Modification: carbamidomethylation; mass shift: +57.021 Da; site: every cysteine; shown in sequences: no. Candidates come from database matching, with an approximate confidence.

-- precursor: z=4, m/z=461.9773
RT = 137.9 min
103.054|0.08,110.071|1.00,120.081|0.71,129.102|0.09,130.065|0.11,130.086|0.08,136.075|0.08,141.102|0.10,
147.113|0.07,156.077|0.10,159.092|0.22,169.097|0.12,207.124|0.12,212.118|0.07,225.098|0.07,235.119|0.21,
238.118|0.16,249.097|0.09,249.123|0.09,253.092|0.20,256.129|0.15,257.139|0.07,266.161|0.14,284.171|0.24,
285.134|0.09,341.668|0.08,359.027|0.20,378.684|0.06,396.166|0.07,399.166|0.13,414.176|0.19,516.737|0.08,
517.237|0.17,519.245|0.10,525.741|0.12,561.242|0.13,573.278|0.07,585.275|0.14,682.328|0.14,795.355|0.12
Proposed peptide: FEHFPHPASLPWDHK
Confidence: confident, 99%
PTMs: none; Chemical formula: C89H117N23O21; Theoretical neutral mass: 1843.8794 Da; Matched intensity: 84%; Protein: BMA-CYC-1 (bma-cyc-1, A0A0K0IZY1); Location: 54-68; Peptide ends: one end was not made by the enzyme; Residues whose order the peaks leave open: F1-H3, P5-H6, P7-S9, W12-D13
Peak identities: 147.11 y1, 284.17 y2, 585.28 y4, 682.33 y5, 341.67 y5++, 414.18 b3, 561.24 b4, 795.36 b6, 525.74 b9++, 129.10 y1-H2O, 130.09 y1-NH3, 266.16 y2-H2O, 396.17 b3-H2O, 516.74 b9-H2O++, 573.28 b10-H2O++, 249.12 a2, 141.10 PA-CO internal, 169.10 PA internal, 207.12 PH-CO internal, 225.10 DH-CO internal, 235.12 PH internal, 238.12 PAS-H2O internal, 253.09 DH internal, 256.13 PAS internal, 257.14 HF-CO internal, 285.13 HF internal, 399.17 PWD internal, 519.25 HFPH internal, 110.07 Imm-H, 120.08 Imm-F, 159.09 Imm-W

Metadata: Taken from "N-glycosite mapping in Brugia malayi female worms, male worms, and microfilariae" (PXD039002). The biological source of the sample is Brugia malayi. Sample conditions: material: microfilariae; time: microfilariae; treatment: PNGase F deglycosylation in 18O water; extract: total tryptic peptides (no enrichment). Protease for the digest: trypsin. The peptide ions were fragmented by HCD; the mass spectrometer was Q Exactive.